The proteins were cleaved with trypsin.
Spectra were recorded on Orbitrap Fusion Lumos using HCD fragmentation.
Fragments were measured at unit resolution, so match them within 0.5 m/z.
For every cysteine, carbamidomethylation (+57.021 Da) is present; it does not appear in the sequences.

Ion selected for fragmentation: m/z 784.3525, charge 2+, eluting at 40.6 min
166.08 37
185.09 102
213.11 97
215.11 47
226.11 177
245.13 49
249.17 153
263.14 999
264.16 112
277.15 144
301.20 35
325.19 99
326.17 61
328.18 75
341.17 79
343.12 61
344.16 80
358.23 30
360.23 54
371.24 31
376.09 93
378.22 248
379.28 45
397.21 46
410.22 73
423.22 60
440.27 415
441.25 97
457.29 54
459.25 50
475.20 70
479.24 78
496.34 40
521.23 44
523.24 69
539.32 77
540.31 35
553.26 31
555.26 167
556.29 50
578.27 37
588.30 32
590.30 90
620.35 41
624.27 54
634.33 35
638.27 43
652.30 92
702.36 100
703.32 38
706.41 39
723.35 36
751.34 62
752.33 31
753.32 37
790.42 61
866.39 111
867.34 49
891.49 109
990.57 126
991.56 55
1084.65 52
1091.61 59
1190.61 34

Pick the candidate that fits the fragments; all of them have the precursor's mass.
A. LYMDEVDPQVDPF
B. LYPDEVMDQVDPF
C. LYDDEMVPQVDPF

LYMDEVDPQVDPF, option A. Count of matched b and y ions: 11 for A, 6 for B and 8 for C.

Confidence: secure, 99%
Explained peaks: y1 166.08, y2 263.14, y3 378.22, y6 702.36, b2 277.15, b4 523.24, b5 652.30, b6 751.34, b7 866.39, b9 1091.61, b10 1190.61, y2-H2O 245.13, y3-H2O 360.23, y4-H2O 459.25, y5-NH3 588.30, b5-H2O 634.33, a2 249.17, a5 624.27, a6 723.35, y3 13C 379.28, y6 13C 703.32, b6 13C 752.33, b7 13C 867.34